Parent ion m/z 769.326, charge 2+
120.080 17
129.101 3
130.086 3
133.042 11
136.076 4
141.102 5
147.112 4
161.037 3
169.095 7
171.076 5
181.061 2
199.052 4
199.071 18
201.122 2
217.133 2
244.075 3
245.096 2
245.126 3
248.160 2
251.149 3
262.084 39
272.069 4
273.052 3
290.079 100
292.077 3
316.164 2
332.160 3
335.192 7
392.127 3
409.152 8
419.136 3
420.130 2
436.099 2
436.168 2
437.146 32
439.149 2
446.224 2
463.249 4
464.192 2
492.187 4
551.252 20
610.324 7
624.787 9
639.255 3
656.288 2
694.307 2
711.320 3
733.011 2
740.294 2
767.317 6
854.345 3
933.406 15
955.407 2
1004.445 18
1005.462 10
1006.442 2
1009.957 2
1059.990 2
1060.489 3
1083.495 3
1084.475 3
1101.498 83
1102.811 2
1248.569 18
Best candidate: C(cam)EFPAYC(cam)FQSTK 0.99
Modifications: carbamidomethylation on C1 and carbamidomethylation on C7 | Monoisotopic mass: 1536.6377 Da | Backbone bonds with an ion: 8 of 11 | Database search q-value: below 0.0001 | Protein: Fatty acid synthase (fasn-1, P91871) | Order not fixed by the main ion series: C1-E2, Y6-F8
Peaks accounted for:
- 120.080: imm. F
- 129.101: y1-18
- 130.086: y1-17
- 133.042: a1
- 136.076: imm. Y
- 141.102: PA-28 internal
- 147.112: y1
- 169.095: PA internal
- 217.133: FP-28 internal
- 245.126: FP internal
- 248.160: y2
- 262.084: a2
- 272.069: b2-18
- 290.079: b2
- 316.164: FPA internal
- 332.160: PAY internal
- 335.192: y3
- 409.152: a3
- 419.136: b3-18
- 437.146: b3
- 446.224: y4-17
- 463.249: y4
- 492.187: PAYC(cam) internal
- 551.252: y9(2+)
- 624.787: y10(2+)
- 639.255: PAYC(cam)F internal
- 767.317: PAYC(cam)FQ internal
- 933.406: y7
- 1004.445: y8
- 1083.495: y9-18
- 1084.475: y9-17
- 1101.498: y9
- 1248.569: y10

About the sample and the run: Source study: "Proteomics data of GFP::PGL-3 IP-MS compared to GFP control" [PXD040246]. Species of origin: Caenorhabditis elegans. Recorded for this sample: material: embryos; treatment: heat stress (26 °C); extract: GFP-Trap immunoprecipitation. The enzyme used for digestion was trypsin. The measurements used Orbitrap Exploris 480 as the mass spectrometer and HCD for fragmentation.